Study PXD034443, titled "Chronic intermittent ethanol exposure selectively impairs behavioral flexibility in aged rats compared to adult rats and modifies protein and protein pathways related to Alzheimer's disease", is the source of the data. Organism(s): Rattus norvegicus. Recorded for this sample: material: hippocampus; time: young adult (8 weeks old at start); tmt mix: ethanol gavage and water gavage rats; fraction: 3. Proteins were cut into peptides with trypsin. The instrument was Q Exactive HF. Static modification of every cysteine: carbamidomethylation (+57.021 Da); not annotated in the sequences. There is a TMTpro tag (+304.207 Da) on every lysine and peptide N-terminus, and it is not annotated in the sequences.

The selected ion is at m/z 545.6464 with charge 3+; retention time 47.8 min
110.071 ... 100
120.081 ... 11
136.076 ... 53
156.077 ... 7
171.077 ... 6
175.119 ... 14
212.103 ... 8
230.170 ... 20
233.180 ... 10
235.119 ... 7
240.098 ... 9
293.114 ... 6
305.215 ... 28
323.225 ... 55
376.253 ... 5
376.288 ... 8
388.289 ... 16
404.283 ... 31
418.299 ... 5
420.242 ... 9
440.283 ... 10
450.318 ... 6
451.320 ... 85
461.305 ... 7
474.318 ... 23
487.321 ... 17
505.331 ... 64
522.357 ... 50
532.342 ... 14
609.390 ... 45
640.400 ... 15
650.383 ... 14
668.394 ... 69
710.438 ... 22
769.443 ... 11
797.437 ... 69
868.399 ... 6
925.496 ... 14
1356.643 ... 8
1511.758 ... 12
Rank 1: VTYEQTSAK - 0.99
PTMs: only the fixed ones | Calculated mass: 1633.9172 Da | Bond coverage: 8 of 8 | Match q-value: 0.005 | Peptide ends: one end was not made by the enzyme
Fragment matches: 136.08 [immonium Y], 293.11 [int(YE)], 305.22 [tag ion], 376.29 [a1], 404.28 [b1], 451.32 [y1], 487.32 [b2-H2O], 505.33 [b2], 522.36 [y2], 609.39 [y3], 640.40 [a3], 650.38 [b3-H2O], 668.39 [b3], 710.44 [y4], 769.44 [a4], 797.44 [b4], 925.50 [b5]